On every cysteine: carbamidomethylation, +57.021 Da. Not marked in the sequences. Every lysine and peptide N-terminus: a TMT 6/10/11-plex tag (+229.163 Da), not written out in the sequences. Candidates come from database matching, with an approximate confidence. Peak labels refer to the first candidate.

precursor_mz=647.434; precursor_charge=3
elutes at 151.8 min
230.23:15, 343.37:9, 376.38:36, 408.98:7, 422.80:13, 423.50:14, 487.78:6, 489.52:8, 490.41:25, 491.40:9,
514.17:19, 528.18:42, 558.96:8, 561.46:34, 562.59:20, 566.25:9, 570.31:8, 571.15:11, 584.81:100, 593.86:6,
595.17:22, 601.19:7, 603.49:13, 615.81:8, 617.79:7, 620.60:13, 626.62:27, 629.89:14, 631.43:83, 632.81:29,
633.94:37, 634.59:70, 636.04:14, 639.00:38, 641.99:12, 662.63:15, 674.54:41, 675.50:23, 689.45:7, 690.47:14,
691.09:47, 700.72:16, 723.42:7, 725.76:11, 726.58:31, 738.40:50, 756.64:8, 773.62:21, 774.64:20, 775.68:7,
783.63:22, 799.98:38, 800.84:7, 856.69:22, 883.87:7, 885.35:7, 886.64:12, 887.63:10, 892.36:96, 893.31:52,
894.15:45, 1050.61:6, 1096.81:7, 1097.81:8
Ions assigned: 343.37 is b1, 376.38 is y1, 422.80 is b4++, 490.41 is y2, 491.40 is y2 isotope, 528.18 is b6++, 561.46 is y3, 584.81 is b7++, 633.94 is b8++, 674.54 is y4, 675.50 is y4 isotope, 690.47 is b9++, 773.62 is y5, 799.98 is y11++, 886.64 is y6, 1096.81 is y8
Top hit: ISGKPILVLANK (prob. 0.99)
PTMs: only the fixed ones
Theoretical neutral mass: 1939.2803 Da
Intensity explained: 32%
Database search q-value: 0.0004
Taxon: Homo sapiens
Precursor neutral mass: 1939.280 Da
Order taken from the database: S2-K4, P5-I6

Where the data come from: The biological source of the sample is Homo sapiens. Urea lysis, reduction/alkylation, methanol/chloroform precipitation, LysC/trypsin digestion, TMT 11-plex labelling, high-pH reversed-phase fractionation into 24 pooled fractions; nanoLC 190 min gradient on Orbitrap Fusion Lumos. The sample: run type: fraction series; strain: Jurkat; material: cells; health: T-cell acute lymphoblastic leukemia cell line; time: 4 hours; tmt channels: vehicle (DMSO) x3, ALV1 1 µM, ALV2 1 µM; fraction: 20. The protease used was trypsin. Spectra were recorded on Orbitrap Fusion Lumos using CID fragmentation. The fragment scans are low resolution (about ±0.5 m/z).